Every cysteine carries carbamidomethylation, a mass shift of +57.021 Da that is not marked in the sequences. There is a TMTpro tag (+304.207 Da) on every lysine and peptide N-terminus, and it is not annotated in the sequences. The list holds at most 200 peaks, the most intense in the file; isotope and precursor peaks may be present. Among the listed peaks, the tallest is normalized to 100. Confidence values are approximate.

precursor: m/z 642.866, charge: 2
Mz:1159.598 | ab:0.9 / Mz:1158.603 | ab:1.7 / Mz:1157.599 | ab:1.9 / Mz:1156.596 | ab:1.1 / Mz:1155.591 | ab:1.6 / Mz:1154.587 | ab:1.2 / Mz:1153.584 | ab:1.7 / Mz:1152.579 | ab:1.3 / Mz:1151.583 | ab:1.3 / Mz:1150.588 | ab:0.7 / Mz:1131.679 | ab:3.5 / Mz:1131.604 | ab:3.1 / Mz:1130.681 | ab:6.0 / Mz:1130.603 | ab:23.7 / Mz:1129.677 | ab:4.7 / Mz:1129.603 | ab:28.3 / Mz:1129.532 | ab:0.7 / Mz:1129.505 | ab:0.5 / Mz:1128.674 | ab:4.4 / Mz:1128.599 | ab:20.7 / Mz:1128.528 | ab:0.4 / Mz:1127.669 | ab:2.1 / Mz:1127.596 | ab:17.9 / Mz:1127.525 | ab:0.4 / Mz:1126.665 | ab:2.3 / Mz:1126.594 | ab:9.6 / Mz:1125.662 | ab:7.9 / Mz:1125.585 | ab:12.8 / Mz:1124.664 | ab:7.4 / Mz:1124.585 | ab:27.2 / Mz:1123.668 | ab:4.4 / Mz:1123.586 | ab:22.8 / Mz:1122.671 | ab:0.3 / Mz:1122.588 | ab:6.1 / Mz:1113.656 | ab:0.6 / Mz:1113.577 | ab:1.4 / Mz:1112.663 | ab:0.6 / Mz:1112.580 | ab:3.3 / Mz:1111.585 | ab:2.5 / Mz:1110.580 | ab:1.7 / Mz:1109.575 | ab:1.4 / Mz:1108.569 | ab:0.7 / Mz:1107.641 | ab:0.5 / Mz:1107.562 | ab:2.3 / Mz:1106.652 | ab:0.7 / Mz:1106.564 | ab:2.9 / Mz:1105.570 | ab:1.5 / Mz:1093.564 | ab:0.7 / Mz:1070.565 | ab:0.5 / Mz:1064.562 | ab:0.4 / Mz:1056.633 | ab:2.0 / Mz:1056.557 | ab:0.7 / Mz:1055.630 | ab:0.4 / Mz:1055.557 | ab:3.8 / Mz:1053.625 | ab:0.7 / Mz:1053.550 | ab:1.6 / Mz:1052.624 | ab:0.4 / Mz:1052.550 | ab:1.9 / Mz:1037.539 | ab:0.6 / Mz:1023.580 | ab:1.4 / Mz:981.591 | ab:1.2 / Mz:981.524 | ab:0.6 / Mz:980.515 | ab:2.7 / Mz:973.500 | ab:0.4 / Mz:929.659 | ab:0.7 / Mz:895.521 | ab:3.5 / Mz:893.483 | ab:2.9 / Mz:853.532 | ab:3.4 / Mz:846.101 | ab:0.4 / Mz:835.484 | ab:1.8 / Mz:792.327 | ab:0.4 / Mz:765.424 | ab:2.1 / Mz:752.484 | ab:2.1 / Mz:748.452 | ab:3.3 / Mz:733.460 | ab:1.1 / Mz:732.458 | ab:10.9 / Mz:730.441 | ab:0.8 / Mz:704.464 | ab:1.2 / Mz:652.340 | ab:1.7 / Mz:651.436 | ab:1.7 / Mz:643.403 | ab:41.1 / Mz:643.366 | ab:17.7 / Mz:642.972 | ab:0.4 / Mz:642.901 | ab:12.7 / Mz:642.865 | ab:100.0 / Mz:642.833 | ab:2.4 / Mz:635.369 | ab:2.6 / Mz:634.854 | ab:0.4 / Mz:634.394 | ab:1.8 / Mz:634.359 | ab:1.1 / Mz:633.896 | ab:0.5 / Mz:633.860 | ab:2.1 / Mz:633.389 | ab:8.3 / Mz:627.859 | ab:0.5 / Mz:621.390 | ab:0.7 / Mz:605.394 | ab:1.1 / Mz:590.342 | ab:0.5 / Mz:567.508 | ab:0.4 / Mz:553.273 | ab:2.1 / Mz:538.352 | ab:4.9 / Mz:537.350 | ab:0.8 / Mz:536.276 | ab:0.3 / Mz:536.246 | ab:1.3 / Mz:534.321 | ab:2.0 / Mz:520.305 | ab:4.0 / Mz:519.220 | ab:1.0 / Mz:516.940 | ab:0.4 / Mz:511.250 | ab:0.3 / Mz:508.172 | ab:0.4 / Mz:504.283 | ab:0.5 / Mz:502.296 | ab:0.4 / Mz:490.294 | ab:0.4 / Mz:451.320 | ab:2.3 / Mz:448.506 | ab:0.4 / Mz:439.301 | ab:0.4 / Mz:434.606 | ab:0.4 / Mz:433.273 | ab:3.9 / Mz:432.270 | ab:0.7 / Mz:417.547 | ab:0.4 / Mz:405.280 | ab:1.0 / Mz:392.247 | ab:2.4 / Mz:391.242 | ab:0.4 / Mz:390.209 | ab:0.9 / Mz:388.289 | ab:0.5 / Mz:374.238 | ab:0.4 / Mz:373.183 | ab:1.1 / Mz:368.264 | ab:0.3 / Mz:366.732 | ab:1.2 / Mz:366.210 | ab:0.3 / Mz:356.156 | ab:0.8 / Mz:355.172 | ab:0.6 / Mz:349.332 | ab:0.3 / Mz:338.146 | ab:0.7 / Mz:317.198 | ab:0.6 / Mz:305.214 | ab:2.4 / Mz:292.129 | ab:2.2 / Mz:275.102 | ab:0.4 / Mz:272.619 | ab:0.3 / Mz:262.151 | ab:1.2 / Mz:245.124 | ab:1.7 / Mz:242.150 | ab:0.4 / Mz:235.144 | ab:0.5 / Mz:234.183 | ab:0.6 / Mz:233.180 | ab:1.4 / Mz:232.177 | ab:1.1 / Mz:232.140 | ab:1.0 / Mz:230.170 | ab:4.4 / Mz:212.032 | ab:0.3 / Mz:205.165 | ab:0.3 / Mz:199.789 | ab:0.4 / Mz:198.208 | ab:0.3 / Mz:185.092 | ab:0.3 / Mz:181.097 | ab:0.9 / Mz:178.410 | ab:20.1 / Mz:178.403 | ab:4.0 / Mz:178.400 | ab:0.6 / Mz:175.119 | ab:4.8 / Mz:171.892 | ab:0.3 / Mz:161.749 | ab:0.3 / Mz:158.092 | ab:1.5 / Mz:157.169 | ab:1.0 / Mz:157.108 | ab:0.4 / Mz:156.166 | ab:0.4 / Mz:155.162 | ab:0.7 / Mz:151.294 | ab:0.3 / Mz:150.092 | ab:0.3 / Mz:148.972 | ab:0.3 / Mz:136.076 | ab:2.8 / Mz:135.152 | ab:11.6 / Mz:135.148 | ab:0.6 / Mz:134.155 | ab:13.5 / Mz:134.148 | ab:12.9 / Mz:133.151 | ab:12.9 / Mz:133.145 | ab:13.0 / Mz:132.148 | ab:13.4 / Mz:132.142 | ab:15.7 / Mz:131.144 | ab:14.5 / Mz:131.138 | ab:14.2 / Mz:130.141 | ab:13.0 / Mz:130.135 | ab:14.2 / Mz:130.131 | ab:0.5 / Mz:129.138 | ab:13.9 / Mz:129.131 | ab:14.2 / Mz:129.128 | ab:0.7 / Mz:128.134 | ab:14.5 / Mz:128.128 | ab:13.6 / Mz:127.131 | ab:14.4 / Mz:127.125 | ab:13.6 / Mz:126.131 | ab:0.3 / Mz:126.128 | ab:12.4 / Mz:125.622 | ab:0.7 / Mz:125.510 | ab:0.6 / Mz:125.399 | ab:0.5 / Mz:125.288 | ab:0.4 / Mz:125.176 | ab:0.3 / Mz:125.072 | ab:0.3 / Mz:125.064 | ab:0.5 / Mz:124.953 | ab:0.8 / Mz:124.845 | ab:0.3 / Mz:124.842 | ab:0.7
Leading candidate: SQLVYQSR
ID confidence: secure
Explained intensity: 50%
Bond coverage: 7 of 7
Species: Homo sapiens
Order not fixed by the main ion series: none
Labelled peaks: 126.128 = reporter; 126.131 = reporter; 127.125 = reporter; 127.131 = reporter; 128.128 = reporter; 128.134 = reporter; 129.128 = reporter; 129.131 = reporter; 129.138 = reporter; 130.131 = reporter; 130.135 = reporter; 130.141 = reporter; 131.138 = reporter; 131.144 = reporter; 132.142 = reporter; 132.148 = reporter; 133.145 = reporter; 133.151 = reporter; 134.148 = reporter; 134.155 = reporter; 135.148 = reporter; 135.152 = reporter; 136.076 = imm. Y; 157.108 = y1-H2O; 158.092 = y1-NH3; 175.119 = y1; 245.124 = y2-NH3; 262.151 = y2; 305.214 = intact tag; 373.183 = y3-NH3; 390.209 = y3; 392.247 = b1; 502.296 = b2-H2O; 520.305 = b2; 536.246 = y4-NH3; 553.273 = y4; 605.394 = a3; 633.389 = b3; 633.860 = parent-H2O++; 634.359 = parent-H2O++ 13C; 642.865 = parent++; 643.366 = parent++ 13C; 652.340 = y5; 704.464 = a4; 732.458 = b4; 733.460 = b4 13C; 765.424 = y6; 893.483 = y7; 895.521 = b5; 1023.580 = b6

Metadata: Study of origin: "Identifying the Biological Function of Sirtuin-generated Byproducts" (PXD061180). Sample origin: Homo sapiens. Conditions of this sample: strain: HCT116; material: cell lysate; extract: soluble fraction after 48-58 °C heat gradient; multiplexed treatments: water control, O-acetyl-ADP-ribose, ADP-ribose, nicotinamide, NAD, AMP (1 mM each). Digestion protease: trypsin. Mass spectrometer Orbitrap Fusion Lumos, fragmentation HCD.